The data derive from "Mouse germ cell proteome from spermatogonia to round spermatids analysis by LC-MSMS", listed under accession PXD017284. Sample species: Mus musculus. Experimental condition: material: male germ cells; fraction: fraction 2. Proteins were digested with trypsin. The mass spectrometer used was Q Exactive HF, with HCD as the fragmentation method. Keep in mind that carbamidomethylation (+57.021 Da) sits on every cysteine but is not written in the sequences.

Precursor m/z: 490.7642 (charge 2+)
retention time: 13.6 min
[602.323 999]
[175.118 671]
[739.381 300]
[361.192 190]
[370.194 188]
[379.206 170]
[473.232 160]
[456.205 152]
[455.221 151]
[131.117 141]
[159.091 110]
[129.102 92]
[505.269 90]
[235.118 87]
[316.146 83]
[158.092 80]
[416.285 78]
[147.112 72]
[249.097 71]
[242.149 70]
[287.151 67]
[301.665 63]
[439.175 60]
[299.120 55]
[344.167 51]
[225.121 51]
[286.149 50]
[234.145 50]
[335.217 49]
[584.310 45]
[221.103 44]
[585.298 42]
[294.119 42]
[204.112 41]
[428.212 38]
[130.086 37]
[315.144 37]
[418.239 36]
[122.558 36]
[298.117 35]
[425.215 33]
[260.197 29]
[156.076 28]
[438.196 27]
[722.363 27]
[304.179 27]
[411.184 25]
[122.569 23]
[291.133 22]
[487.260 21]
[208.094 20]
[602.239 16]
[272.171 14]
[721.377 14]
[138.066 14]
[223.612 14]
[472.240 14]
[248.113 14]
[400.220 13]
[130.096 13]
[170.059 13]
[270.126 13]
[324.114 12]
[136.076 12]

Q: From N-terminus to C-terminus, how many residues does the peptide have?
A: 9 amino acid residues.

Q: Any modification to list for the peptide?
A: Nope.

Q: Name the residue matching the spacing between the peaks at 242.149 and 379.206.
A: gap=137.057; residue=histidine (H); residue mass=137.059

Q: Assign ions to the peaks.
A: 158.092 (y1-NH3); 175.118 (y1); 225.121 (b2-NH3); 235.118 (int(HP)); 242.149 (b2); 301.665 (y6++); 370.194 (y7++); 379.206 (b3); 418.239 (y4); 425.215 (y8-H2O++); 428.212 (int(PSSGV)); 487.260 (y5-H2O); 505.269 (y5); 584.310 (y6-H2O); 585.298 (y6-NH3); 602.323 (y6); 721.377 (y7-H2O); 739.381 (y7)

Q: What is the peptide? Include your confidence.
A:
1) LQHPSSGVR (99%)

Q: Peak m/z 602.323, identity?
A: m/z 602.323 corresponds to y6, i.e. the last 6 residues (PSSGVR), charge 1+.

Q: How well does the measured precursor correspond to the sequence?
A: We calculate m/z 490.7672, so the error is -6.2 ppm.